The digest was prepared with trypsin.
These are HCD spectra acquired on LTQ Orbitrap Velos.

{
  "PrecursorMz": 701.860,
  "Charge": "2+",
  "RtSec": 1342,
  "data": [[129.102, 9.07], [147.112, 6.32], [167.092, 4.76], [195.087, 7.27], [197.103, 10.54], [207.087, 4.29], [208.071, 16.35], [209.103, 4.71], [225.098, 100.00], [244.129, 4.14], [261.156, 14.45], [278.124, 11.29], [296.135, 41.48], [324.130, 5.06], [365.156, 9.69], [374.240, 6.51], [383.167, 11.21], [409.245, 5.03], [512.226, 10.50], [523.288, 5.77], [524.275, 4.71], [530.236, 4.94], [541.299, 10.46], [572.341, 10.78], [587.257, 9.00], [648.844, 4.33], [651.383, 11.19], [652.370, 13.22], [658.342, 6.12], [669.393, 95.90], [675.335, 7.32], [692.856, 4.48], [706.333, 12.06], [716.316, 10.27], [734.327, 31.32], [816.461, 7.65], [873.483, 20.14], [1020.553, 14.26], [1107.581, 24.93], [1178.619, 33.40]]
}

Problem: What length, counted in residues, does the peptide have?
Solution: It has 13 residues.

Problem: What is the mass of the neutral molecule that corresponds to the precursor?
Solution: 1401.705 Da, from (m/z − 1.00728) × 2.

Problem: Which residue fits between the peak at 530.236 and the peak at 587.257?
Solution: Gap 57.021: glycine (G), residue mass 57.021.

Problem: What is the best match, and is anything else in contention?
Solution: SHASFGFPPTLNK - 99%

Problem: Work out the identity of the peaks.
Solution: 147.112 = y1+, 261.156 = y2+, 374.240 = y3+, 572.341 = y5+, 669.393 = y6+, 816.461 = y7+, 873.483 = y8+, 1020.553 = y9+, 1107.581 = y10+, 1178.619 = y11+, 658.342 = y12++, 225.098 = b2+, 296.135 = b3+, 383.167 = b4+, 530.236 = b5+, 587.257 = b6+, 734.327 = b7+, 129.102 = y1-H2O+, 244.129 = y2-NH3+, 651.383 = y6-H2O+, 652.370 = y6-NH3+, 207.087 = b2-H2O+, 278.124 = b3-H2O+, 365.156 = b4-H2O+, 512.226 = b5-H2O+, 716.316 = b7-H2O+, 197.103 = a2+, 706.333 = a7+, 692.856 = parent-H2O++, 209.103 = internal-HA, 409.245 = internal-PPTL, 523.288 = internal-PPTLN

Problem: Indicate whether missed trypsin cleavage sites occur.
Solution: No, none.

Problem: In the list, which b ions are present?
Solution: b2, b3, b4, b5, b6 and b7.